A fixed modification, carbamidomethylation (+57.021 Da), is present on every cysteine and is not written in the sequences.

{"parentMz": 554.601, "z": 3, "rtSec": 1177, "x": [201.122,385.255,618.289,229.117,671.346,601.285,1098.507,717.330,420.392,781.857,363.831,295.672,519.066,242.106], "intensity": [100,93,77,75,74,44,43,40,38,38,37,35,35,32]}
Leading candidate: VETPHGPDGTGGGDPIR, probability 90%
Modified residues: none
Theoretical neutral mass: 1660.7805 Da
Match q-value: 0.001
Stretches of unproven order: T3-P4, G6-T10, G11-D14, P15-R17
Matched peaks:
y3: 385.255
y7: 671.346
y12: 1098.507
y13^2: 618.289
y16^2: 781.857
b2: 229.117
a2: 201.122

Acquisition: Protease used: trypsin. Peptides were fragmented with HCD and the spectra were recorded on Orbitrap Exploris 480.